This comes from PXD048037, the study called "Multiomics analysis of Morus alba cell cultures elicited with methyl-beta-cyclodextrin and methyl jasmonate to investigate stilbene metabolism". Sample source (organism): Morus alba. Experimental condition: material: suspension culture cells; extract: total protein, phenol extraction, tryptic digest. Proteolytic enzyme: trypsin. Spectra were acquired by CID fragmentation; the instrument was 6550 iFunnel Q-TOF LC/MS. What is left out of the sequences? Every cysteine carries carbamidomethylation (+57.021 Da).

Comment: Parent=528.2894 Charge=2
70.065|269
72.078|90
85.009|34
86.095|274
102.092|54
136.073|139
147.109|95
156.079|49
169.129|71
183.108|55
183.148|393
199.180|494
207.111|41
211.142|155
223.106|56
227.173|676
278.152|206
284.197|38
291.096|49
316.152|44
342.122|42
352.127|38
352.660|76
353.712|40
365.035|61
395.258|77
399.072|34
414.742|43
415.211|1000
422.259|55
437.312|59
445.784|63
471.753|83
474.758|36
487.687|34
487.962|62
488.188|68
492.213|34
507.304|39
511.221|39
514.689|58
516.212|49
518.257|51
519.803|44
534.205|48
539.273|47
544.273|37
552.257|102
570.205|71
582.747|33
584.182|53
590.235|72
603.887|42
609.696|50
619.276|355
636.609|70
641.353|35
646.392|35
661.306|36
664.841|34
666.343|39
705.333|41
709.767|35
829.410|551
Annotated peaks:
mz,ion
278.152,y2
619.276,y5
829.410,y7
415.211,y7 2+
471.753,y8 2+
227.173,b2
437.312,b4
199.180,a2
183.148,internal LP-CO
211.142,internal LP
70.065,Imm-P
86.095,Imm-L/I
Possible sequences: {"ILPLPEDMK": "likely, 70%", "another sequence or form": "unlikely, 30%"}